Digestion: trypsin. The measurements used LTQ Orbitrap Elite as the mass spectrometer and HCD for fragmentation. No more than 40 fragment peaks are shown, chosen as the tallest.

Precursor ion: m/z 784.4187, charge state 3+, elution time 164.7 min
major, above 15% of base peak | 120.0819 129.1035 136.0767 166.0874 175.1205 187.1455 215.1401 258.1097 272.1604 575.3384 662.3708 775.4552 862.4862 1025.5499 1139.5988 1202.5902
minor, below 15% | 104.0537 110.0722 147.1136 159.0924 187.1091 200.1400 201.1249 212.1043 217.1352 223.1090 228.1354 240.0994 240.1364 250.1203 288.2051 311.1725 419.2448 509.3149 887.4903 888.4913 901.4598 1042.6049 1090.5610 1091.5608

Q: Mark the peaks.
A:
104.0537	imm M
136.0767	imm Y
175.1205	y1
187.1091	int VS
187.1455	a2
200.1400	int LN-CO
201.1249	int SL
215.1401	b2
228.1354	int LN
272.1604	b3
288.2051	y2
419.2448	y3
509.3149	b6-H2O
575.3384	y5
662.3708	y6
775.4552	y7
862.4862	y8
1025.5499	y9
1139.5988	y10

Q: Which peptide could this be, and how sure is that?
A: TIGVGVVSAEDALNYSLSGVMLR (0.99)